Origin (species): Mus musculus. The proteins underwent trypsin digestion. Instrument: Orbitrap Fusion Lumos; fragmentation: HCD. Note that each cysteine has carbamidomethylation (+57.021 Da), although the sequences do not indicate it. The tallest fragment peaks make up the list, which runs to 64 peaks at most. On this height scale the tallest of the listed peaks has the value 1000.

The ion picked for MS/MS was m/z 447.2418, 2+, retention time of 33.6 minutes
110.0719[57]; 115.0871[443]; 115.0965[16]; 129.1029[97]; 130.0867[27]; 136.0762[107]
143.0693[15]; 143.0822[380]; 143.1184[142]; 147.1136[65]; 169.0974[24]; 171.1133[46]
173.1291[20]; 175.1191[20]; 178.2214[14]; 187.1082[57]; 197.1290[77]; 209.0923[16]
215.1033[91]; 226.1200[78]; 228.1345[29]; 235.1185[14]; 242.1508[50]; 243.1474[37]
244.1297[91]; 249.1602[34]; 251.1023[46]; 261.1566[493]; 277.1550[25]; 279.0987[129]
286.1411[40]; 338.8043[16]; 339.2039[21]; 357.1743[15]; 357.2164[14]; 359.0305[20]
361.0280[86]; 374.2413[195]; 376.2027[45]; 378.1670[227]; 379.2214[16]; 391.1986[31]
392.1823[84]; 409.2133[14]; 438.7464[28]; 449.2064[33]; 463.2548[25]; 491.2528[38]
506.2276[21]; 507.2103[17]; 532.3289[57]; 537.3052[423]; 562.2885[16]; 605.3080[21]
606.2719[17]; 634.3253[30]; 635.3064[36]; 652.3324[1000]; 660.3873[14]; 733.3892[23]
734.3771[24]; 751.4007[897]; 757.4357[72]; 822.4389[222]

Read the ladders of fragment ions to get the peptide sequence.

Precursor (2+) at m/z 447.2418: neutral mass 892.469 Da.

y series (read from the C-terminus; start 19.018, water plus a proton):
y1 147.1136: +128.0958 = K
y2 261.1566: +114.0430 = N
y3 374.2413: +113.0847 = L/I
y4 537.3052: +163.0639 = Y
y5 652.3324: +115.0272 = D
y6 751.4007: +99.0683 = V
y7 822.4389: +71.0382 = A
Delta mass, final y ion to intact peptide (MH+): 71.04 = A

b ions read from the N-terminal end; the starting point is a proton (1.007):
b2 143.0822: +142.0749 = a mass that would fit A + A
b3 242.1508: +99.0686 = V
b4 357.1743: +115.0235 = D

The assignment is AAVDYINK, and calculation gives its mass as 892.465 Da. The ladders do not distinguish L from I.

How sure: 99%
Assigned peaks:
652.3324  y5+
751.4007  y6+
261.1566  y2+
115.0871  a2+
537.3052  y4+
143.0822  b2+
378.1670  int VDY
822.4389  y7+
374.2413  y3+
143.1184  int AV-CO
279.0987  int DY
136.0762  Y immonium
129.1029  y1-H2O+
244.1297  y2-NH3+
215.1033  int VD
392.1823  int DYI
147.1136  y1+
187.1082  int VD-CO
242.1508  b3+
251.1023  int DY-CO
171.1133  int AV
376.2027  y6++
286.1411  int AVD
491.2528  int VDYI
243.1474  y2-H2O+
635.3064  y5-NH3+
249.1602  int YI-CO
449.2064  int AVDY
391.1986  int YIN
634.3253  y5-H2O+
228.1345  int IN
130.0867  y1-NH3+
277.1550  int YI
734.3771  y6-NH3+
733.3892  y6-H2O+
506.2276  int DYIN
357.1743  b4+
357.2164  y3-NH3+